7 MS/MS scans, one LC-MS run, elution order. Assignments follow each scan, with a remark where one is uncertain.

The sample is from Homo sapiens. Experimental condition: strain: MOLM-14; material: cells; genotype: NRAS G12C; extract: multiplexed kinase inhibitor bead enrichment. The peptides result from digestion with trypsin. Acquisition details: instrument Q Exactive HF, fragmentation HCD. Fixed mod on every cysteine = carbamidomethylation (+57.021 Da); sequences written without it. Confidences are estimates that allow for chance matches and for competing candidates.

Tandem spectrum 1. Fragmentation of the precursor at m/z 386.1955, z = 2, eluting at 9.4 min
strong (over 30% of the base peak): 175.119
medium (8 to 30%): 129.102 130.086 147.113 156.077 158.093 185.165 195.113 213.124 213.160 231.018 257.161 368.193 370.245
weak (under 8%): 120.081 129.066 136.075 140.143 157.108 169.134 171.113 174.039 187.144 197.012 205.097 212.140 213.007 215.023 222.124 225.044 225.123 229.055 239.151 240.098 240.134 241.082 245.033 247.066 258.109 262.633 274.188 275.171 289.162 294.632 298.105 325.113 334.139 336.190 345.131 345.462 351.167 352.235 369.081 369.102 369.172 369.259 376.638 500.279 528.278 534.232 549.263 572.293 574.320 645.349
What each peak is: -
Peptide: unassigned
Measured neutral mass: 770.376 Da

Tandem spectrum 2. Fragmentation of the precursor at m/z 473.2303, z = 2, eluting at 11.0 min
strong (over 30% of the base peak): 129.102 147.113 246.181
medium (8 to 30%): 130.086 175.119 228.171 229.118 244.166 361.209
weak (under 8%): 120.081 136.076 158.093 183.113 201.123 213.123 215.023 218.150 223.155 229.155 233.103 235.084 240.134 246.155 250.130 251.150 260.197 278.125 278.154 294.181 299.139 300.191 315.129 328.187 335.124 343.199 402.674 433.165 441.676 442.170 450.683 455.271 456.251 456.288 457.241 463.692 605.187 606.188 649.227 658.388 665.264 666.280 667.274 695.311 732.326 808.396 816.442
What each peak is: -
Peptide: no reliable match
Measured neutral mass: 944.446 Da

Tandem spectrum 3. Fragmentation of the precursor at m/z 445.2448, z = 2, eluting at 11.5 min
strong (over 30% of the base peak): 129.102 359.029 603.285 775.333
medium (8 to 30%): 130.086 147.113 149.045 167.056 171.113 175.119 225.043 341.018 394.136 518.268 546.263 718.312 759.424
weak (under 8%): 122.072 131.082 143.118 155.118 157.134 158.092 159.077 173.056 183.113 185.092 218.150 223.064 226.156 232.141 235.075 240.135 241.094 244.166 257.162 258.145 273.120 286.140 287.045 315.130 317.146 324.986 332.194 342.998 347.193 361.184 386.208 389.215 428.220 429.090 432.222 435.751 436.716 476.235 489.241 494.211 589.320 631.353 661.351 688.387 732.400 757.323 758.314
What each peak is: -
Peptide: unknown
Measured neutral mass: 888.475 Da

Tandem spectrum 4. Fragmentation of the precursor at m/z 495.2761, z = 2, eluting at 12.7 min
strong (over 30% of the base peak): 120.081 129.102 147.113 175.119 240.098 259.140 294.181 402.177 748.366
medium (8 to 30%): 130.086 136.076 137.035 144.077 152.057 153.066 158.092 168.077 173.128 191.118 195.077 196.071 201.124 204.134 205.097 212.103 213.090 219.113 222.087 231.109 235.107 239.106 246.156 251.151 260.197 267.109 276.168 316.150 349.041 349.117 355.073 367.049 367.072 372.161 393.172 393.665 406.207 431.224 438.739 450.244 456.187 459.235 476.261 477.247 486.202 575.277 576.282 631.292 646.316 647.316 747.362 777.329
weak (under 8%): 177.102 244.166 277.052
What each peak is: -
Peptide: no confident match
Measured neutral mass: 988.538 Da

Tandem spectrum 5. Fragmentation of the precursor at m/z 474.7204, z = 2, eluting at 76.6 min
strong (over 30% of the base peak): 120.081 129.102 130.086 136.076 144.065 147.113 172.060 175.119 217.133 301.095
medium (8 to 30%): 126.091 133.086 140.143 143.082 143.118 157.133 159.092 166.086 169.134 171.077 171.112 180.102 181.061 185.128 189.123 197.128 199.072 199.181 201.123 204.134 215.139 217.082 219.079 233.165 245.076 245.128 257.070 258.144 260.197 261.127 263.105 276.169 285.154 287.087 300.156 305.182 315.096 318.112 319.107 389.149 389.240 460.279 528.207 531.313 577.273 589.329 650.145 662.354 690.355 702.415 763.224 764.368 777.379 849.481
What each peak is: -
Peptide: unknown
Measured neutral mass: 947.426 Da

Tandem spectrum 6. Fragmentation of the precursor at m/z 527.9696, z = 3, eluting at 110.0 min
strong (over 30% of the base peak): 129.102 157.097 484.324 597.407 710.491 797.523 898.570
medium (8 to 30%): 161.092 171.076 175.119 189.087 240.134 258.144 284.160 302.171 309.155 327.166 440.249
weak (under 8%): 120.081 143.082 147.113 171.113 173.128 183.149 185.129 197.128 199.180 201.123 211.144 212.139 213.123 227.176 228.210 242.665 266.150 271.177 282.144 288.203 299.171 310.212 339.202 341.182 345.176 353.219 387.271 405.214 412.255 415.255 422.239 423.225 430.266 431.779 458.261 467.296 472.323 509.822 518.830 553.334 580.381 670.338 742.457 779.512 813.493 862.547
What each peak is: -
Peptide: none found
Measured neutral mass: 1580.887 Da
Several fragments fit a peptide of similar m/z: GVTSILPVLR (2+), giving 157.097 = b2, 175.119 = y1, 258.144 = b3, 288.203 = y2, 345.176 = b4, 387.271 = y3, 458.261 = b5, 484.324 = y4, 597.407 = y5, 710.491 = y6, 797.523 = y7, 898.570 = y8

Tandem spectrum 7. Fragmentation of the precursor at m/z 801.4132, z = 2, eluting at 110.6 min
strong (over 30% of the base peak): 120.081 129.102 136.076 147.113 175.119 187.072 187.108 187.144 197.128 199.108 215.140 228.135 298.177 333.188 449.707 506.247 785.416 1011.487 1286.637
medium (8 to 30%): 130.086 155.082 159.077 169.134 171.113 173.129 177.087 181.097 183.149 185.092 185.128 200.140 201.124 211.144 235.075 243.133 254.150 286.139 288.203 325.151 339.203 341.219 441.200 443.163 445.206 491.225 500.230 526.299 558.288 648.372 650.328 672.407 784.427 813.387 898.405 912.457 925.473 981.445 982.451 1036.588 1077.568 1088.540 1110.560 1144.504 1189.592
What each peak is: -
Peptide: no confident match
Measured neutral mass: 1600.812 Da